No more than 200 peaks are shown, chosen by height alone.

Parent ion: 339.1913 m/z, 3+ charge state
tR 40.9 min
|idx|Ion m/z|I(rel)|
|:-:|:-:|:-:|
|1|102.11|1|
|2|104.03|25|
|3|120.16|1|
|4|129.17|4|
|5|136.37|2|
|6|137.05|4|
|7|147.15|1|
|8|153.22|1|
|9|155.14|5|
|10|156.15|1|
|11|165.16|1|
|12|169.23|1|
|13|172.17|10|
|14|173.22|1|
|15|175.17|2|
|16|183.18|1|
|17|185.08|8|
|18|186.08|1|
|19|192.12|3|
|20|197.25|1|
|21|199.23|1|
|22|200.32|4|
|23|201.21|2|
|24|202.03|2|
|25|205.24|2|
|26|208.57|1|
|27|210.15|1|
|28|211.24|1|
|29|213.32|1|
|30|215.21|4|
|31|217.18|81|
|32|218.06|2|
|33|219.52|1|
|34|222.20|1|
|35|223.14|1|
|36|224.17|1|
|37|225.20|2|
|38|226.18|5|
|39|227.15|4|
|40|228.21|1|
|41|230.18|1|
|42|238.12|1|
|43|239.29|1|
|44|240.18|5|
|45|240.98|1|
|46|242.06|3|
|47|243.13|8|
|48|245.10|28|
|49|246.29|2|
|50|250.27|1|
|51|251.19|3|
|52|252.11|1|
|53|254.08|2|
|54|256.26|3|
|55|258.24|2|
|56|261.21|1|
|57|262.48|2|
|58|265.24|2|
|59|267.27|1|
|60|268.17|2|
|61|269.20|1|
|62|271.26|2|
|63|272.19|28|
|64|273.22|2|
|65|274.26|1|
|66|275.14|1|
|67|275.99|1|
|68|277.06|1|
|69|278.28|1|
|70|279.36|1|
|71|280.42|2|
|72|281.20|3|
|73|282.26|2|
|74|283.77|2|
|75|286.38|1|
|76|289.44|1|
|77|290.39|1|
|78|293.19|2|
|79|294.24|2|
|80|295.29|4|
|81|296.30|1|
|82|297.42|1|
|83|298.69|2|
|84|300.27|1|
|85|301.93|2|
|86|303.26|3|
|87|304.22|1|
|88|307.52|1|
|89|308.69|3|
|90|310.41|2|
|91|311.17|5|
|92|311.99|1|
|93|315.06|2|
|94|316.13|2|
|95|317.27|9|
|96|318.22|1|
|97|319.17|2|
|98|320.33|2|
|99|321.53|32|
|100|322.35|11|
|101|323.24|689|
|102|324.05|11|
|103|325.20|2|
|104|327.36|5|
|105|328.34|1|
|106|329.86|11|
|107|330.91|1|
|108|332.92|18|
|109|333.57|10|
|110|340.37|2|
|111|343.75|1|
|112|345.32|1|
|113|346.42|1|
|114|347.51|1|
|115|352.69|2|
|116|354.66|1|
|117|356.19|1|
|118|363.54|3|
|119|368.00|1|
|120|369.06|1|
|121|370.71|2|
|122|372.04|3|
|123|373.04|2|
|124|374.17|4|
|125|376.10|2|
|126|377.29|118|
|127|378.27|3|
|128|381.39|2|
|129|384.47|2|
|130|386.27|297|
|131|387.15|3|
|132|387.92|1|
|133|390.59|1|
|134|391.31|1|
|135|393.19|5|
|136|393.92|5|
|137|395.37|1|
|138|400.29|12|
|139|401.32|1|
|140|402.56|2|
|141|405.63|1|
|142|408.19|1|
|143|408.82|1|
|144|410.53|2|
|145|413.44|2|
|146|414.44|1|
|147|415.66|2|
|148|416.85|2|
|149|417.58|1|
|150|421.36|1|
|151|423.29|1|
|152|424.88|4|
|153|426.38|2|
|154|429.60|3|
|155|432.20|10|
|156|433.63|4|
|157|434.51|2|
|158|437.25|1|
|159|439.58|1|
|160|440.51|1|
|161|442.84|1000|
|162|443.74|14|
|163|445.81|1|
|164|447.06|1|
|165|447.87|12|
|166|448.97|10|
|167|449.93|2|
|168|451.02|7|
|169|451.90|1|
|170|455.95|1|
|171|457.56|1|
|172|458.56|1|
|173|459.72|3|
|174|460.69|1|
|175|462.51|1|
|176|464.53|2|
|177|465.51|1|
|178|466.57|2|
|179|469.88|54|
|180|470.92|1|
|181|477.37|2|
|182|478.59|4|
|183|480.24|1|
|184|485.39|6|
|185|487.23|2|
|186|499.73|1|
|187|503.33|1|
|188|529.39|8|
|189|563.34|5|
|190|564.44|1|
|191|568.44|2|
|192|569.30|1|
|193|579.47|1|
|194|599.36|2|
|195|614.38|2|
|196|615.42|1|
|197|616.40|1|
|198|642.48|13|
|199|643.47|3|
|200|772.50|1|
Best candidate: MIEIEKPR
P(correct): 0.99
Mods: none
Formula: C44H78N12O13S
Mass error: -1.1 ppm
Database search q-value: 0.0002
Source protein: DNA-directed RNA polymerase subunit alpha (rpoA, A6QJ66)
Position in protein: 1-8
Taxon: Staphylococcus aureus
Observed mass: 1014.552 Da
Fragment annotation:
- y7 2+, 442.84
- y6 2+, 386.27
- y6-H2O 2+, 377.29
- a2, 217.18
- y5 2+, 321.53
- b2, 245.10
- y2, 272.19

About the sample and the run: The sample analysed here came from Staphylococcus aureus subsp. aureus str. Newman. The digestion used trypsin. Dissociation method: CID. The fragment scans are low resolution (about ±0.5 m/z).